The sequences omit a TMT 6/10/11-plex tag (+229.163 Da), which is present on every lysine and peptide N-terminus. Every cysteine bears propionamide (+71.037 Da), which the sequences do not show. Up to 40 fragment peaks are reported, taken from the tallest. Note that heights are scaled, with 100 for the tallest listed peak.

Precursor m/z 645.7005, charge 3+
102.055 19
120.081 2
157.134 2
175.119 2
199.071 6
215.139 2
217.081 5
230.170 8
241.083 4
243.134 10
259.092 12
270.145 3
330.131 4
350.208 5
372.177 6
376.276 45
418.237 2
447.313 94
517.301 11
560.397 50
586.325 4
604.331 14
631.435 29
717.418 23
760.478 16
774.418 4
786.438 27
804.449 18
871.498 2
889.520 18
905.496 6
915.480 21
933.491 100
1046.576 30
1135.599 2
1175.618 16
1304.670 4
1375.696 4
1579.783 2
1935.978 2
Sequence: GMVSLSEIEEALAK
Est. probability: 99%
Also possible: n/a
Modifications: only the fixed ones
Chemical formula: C79[13C]8H149N17[15N]2O27S
Monoisotopic mass: 1934.0800 Da
Precursor error: -0.2 ppm
Share of listed intensity explained: 96%
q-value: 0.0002
Protein: Microtubule-associated protein 4 (Map4, P27546)
Organism: Mus musculus
Order not shown by the fragments: G1-M2
Annotation:
  933.491 b7
  447.313 y2
  560.397 y3
  376.276 y1
  1046.576 b8
  631.435 y4
  786.438 b6-H2O
  717.418 b5
  915.480 b7-H2O
  102.055 imm E
  804.449 b6
  889.520 y6
  760.478 y5
  1175.618 b9
  604.331 b4
  259.092 internal-EE
  517.301 b3
  243.134 internal-EI
  230.170 tag ion
  372.177 internal-EIE
  199.071 internal-SE-H2O
  905.496 a7
  217.081 internal-SE
  1304.670 b10
  241.083 internal-EE-H2O
  586.325 b4-H2O
  330.131 internal-EEA
  1375.696 b11
  418.237 b2
  215.139 internal-EI-CO

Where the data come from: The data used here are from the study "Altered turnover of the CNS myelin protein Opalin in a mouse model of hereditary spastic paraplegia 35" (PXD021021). The specimen is from Mus musculus. Experimental condition: material: brain myelin; mixed conditions: wild type and FA2H knockout at 6, 13 and 17 months. The proteins underwent trypsin digestion. The mass spectrometer used for acquisition was LTQ Orbitrap Velos. Fragments with a clear isotope pattern were recalculated as singly charged ions.